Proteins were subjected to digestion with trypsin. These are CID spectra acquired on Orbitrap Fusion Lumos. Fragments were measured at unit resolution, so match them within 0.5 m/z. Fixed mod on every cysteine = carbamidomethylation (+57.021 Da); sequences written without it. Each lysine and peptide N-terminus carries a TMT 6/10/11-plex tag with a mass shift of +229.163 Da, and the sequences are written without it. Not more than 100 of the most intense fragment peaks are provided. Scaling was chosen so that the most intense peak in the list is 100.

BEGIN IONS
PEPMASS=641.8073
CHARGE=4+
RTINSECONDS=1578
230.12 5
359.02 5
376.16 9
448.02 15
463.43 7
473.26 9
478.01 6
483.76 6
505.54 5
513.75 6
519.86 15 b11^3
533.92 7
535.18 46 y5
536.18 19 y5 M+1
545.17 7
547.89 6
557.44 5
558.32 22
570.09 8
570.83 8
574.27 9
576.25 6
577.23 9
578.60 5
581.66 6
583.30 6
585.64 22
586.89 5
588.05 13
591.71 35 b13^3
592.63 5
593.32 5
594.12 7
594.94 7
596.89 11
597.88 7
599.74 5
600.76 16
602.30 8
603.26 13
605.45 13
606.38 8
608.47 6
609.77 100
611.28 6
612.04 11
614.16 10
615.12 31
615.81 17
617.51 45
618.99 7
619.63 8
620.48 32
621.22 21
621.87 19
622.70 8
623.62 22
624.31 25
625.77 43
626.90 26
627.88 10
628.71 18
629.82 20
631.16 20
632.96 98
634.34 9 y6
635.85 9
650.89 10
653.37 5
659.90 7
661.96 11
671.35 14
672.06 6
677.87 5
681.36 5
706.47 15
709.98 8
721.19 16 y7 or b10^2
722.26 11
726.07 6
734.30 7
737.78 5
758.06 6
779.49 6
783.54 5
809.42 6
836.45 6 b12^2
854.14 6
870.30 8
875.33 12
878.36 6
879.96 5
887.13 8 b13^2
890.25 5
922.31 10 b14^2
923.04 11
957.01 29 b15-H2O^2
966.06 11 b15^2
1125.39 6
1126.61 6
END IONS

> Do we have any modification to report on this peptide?
Yes, modified as follows: oxidation on M5.

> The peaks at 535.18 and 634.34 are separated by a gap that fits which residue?
Gap 99.16: valine (V), residue mass 99.07.

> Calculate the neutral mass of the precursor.
The value is 2563.200 Da, the product of (m/z − 1.00728) and 4.

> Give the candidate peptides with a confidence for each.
{"EPLTM(+15.99)HSDREDDTASVSTATR": "confident, 98%"}

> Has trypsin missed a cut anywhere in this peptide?
1 altogether: after R9.